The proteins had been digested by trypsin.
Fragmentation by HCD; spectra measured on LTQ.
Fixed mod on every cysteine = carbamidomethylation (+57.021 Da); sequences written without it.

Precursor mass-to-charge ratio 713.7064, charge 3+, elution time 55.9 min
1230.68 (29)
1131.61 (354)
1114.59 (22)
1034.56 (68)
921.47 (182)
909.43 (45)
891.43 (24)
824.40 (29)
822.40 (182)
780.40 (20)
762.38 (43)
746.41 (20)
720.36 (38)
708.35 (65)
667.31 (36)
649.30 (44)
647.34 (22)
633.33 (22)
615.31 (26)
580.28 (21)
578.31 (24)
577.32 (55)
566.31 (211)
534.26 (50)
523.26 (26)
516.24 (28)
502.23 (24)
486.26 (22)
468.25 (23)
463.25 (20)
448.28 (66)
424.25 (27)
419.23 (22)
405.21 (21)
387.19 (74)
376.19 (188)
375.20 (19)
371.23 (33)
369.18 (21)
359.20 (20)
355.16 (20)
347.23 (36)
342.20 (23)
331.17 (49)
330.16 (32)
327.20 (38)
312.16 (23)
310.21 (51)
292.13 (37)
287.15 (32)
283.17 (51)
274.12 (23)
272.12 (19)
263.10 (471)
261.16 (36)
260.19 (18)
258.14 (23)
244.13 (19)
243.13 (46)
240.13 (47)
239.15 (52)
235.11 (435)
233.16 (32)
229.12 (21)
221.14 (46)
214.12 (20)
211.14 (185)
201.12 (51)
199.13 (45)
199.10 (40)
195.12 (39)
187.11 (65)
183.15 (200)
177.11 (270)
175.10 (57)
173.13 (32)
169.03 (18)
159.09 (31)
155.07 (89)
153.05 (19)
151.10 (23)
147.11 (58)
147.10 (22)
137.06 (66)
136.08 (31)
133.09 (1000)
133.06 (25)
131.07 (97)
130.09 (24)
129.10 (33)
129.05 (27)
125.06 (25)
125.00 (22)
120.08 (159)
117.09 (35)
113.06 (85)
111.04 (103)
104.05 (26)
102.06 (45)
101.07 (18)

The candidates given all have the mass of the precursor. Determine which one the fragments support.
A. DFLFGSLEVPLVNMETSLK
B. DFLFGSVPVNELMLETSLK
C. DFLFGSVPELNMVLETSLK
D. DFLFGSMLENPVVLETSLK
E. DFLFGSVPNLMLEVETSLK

The answer is A, DFLFGSLEVPLVNMETSLK.

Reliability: confident
Labelled peaks: {"263.10": "b2", "235.11": "a2", "1131.61": "y10", "566.31": "y10 2+", "183.15": "int(PL-CO)", "376.19": "b3", "211.14": "int(PL)", "921.47": "y8", "822.40": "y7", "120.08": "imm. F", "1034.56": "y9", "448.28": "y4", "708.35": "y6", "147.11": "y1", "577.32": "y5", "201.12": "int(SL)", "310.21": "int(VPL)", "240.13": "int(GSL-H2O)", "243.13": "int(LE)", "102.06": "imm. E", "909.43": "b8", "649.30": "b6-H2O", "762.38": "b7-H2O", "327.20": "int(LVN)", "292.13": "int(FGS)", "347.23": "y3", "667.31": "b6", "261.16": "int(FL)", "129.10": "y1-H2O", "330.16": "int(SLE)", "233.16": "int(FL-CO)", "173.13": "int(SL-CO)", "1230.68": "y11", "424.25": "int(PLVN)", "104.05": "imm. M", "523.26": "b4", "891.43": "b8-H2O", "130.09": "y1-NH3", "342.20": "int(LEV)", "312.16": "int(SLE-H2O)", "258.14": "int(GSL)", "274.12": "int(FGS-H2O)", "1114.59": "y10-NH3", "229.12": "int(EV)", "405.21": "int(LFGS)", "580.28": "b5", "780.40": "b7", "214.12": "int(VN)", "260.19": "y2"}